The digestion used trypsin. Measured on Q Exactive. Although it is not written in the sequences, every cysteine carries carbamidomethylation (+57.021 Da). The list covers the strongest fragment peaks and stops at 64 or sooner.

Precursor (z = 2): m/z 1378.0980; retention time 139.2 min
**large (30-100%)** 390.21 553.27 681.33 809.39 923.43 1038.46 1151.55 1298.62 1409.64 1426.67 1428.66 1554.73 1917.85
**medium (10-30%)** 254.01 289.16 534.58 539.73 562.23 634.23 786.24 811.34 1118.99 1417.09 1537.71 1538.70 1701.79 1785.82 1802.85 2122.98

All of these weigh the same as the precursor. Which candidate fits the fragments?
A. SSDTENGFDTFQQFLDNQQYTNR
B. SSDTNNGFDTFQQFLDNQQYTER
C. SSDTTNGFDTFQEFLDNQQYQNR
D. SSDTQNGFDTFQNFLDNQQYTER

Option A, SSDTENGFDTFQQFLDNQQYTNR.

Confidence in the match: near certain, 99%
Peaks accounted for: 289.16 (y2), 390.21 (y3), 553.27 (y4), 634.23 (b6), 681.33 (y5), 809.39 (y6), 923.43 (y7), 1038.46 (y8), 1151.55 (y9), 1298.62 (y10), 1409.64 (y11-NH3), 1426.67 (y11), 1537.71 (y12-NH3), 1554.73 (y12), 1701.79 (y13), 1785.82 (y14-NH3), 1802.85 (y14), 1917.85 (y15)